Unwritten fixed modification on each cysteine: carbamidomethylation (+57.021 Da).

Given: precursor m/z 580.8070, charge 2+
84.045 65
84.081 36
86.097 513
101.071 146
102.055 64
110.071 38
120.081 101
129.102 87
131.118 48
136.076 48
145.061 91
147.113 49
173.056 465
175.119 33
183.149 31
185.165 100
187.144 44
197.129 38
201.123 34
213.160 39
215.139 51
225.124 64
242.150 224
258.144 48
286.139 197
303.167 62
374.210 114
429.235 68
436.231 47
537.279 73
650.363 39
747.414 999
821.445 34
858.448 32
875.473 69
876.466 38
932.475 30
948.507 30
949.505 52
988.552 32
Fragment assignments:
m/z 747.41: y6
m/z 86.10: imm. L/I
m/z 173.06: b1
m/z 242.15: internal-LQ
m/z 286.14: b2
m/z 101.07: imm. Q
m/z 374.21: y6++
m/z 120.08: imm. F
m/z 145.06: a1
m/z 537.28: y4
m/z 875.47: y7
m/z 429.24: y7-H2O++
m/z 84.05: imm. E-H2O
m/z 102.06: imm. E
m/z 215.14: internal-LT
m/z 258.14: a2
m/z 436.23: y3
m/z 187.14: internal-LT-CO
m/z 650.36: y5
m/z 197.13: internal-LT-H2O
m/z 175.12: y1
m/z 988.55: y8
m/z 858.45: y7-NH3
Peptide call: [Carbamyl]-ELQPLTFNR (0.99)
Chemical formula: C51H81N15O16 | Precursor error: +0.8 ppm | Intensity explained: 81% | Bond coverage: 7 of 8 | Source protein: RecQ-mediated genome instability protein 1 (RMI1, Q9H9A7) | Species: Homo sapiens | Neutral mass: 1159.599 Da | Order not shown by the fragments: F7-N8

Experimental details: Taxon: Homo sapiens. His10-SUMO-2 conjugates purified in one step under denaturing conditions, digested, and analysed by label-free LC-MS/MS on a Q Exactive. Conditions of this sample: strain: U2OS; treatment: hydroxyurea; time: 24 h; extract: His10-SUMO-2 conjugate purification (denaturing). Protease: trypsin. MS/MS fragmentation: HCD.